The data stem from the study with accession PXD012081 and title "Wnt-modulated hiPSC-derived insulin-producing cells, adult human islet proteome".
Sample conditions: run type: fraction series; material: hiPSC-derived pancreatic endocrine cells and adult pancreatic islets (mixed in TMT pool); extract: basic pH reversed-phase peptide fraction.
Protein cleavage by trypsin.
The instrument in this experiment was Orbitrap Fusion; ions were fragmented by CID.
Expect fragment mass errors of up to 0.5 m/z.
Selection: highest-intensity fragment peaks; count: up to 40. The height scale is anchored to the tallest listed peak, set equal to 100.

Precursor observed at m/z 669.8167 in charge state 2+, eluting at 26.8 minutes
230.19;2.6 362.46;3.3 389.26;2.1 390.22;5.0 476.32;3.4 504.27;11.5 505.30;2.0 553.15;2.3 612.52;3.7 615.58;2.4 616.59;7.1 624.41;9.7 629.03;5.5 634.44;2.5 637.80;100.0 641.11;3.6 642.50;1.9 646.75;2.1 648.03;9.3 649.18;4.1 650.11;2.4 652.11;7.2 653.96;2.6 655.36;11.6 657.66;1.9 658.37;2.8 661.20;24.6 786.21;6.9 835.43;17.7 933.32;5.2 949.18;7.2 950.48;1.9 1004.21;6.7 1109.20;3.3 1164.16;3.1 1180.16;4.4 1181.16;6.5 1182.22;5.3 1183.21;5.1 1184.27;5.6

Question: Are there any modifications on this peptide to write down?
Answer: Yes, the peptide is modified: a TMT 6/10/11-plex tag on the N-terminus, carbamidomethylation on C1 and carbamidomethylation on C8.

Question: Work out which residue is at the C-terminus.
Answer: That is arginine (R).

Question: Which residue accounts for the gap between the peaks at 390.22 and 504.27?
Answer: Delta = 114.05; match: asparagine (N) (residue mass 114.04).

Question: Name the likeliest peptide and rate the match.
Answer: {"(tmt)-C(cam)NPGQFAC(cam)R": "high, 99%"}

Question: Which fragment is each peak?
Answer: 390.22 b(1), 476.32 a(2), 504.27 b(2), 505.30 b(2) isotope, 553.15 y(4), 641.11 b(4)-NH3, 658.37 b(4), 786.21 b(5), 835.43 y(7), 933.32 b(6), 949.18 y(8), 1004.21 b(7)